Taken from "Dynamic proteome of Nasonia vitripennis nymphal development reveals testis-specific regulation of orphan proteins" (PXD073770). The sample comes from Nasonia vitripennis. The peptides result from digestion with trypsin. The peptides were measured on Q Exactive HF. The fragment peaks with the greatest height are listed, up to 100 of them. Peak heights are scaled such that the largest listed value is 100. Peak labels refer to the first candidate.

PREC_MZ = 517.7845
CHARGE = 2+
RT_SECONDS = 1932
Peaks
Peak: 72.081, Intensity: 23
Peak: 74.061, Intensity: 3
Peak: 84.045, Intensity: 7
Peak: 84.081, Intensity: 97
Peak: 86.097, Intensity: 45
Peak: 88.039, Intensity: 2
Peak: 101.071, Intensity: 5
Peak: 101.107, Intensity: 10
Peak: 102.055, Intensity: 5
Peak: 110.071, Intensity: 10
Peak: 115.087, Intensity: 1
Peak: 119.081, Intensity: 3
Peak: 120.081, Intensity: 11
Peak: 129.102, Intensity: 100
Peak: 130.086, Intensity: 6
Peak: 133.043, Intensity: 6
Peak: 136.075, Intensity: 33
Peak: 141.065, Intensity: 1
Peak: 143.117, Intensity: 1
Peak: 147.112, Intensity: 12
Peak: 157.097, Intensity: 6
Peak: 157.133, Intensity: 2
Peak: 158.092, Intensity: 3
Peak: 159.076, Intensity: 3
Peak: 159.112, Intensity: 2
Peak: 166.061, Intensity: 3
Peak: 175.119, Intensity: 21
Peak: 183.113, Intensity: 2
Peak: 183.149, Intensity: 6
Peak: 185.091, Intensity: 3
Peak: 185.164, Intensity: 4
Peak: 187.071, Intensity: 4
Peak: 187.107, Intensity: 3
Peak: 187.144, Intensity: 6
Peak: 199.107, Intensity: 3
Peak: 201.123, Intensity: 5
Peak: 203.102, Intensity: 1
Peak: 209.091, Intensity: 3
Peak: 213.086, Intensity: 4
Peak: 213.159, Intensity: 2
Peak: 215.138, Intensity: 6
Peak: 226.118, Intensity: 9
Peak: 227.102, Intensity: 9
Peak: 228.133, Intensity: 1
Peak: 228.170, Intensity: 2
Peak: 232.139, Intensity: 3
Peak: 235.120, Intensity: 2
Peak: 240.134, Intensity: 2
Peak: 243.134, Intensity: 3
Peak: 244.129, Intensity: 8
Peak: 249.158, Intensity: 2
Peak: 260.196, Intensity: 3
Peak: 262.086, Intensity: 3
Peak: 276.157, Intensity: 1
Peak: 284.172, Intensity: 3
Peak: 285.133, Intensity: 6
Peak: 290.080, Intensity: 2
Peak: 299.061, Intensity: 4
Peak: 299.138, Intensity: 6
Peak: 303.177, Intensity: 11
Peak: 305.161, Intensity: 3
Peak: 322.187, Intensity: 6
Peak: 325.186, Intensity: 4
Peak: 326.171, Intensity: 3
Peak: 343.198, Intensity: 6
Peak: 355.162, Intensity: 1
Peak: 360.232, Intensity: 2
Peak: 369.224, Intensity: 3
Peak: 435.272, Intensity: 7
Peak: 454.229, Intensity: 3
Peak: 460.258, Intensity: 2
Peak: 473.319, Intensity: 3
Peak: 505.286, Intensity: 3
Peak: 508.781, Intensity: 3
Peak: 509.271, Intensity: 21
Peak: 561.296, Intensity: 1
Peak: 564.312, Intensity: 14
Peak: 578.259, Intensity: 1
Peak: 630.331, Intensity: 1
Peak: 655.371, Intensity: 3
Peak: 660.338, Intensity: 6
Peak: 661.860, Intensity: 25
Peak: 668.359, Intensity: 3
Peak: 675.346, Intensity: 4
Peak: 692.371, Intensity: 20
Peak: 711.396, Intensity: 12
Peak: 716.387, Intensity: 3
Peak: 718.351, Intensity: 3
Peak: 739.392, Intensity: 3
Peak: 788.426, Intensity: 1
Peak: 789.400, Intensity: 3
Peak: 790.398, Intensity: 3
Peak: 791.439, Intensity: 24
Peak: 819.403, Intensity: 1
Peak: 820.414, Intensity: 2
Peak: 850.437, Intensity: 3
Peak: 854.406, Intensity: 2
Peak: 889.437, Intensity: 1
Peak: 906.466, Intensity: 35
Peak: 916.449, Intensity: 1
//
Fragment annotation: y1 +R = 175.119 | y2 +F = 322.187 | y3 +I = 435.272 | y4 +E = 564.312 | y5 +Q = 692.371 | y6 +V = 791.439 | y7 +D = 906.466 | b2 +KD = 244.129 | b3 +V = 343.198 | y1-NH3 = 158.092 | y2-NH3 = 305.161 | y5-NH3 = 675.346 | y7-NH3 = 889.437 | b2-H2O = 226.118 | b2-NH3 = 227.102 | b3-H2O = 325.186 | b3-NH3 = 326.171 | b4-NH3 = 454.229 | a1 = 101.107 | precursor-H2O++ = 508.781 | precursor-NH3++ = 509.271 | immonium V = 72.081 | immonium E-H2O = 84.045 | immonium K-NH3 = 84.081 | immonium L/I = 86.097 | immonium D = 88.039 | immonium Q = 101.071 | immonium E = 102.055 | immonium F = 120.081
ID: KDVQEIFR
Assignment confidence: 0.99
Modified residues: none
Elemental formula: C46H75N13O14
Precursor error: -1.2 ppm
Backbone bonds with an ion: 7 of 7
Precursor neutral mass: 1033.554 Da
Order not fixed by the main ion series: none